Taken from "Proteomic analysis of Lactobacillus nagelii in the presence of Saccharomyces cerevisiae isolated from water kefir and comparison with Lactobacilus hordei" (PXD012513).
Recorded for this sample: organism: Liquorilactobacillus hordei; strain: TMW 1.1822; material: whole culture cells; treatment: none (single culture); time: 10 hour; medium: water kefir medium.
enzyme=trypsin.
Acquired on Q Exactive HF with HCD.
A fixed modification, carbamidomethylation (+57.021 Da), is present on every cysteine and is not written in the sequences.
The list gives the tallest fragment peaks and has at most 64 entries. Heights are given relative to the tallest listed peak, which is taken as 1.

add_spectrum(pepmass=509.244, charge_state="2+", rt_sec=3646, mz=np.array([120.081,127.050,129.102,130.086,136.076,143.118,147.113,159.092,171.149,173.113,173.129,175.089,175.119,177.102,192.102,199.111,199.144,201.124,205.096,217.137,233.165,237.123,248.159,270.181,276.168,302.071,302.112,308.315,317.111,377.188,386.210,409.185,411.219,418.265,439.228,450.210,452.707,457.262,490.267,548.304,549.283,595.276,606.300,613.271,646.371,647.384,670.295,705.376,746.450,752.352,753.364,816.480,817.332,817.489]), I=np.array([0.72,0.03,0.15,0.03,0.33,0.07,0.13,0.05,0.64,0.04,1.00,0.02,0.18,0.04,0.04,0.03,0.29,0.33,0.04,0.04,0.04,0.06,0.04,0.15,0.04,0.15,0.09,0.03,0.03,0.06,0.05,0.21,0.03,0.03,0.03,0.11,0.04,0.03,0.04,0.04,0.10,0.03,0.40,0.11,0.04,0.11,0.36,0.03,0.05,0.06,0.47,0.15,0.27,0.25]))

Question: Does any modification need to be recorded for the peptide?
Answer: Yes, oxidation on M7.

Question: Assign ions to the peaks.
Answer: y1 +R 175.119, y3 +QM(+15.99) 450.210, y4 +Y 613.271, y5 +G 670.295, y6++ +F 409.185, b2 +SL 201.124, y3-CH4SO 386.210, y5-CH4SO 606.300, y6-CH4SO 753.364, y6-CH4SO++ 377.188, a2 173.129, FG-CO internal 177.102, FG internal 205.096, imm F 120.081, imm Y 136.076

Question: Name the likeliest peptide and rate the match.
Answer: SLFGYQM(+15.99)R
Probability correct: 0.98

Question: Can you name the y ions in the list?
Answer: y1, y3, y4, y5 and y6.

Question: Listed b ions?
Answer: b2.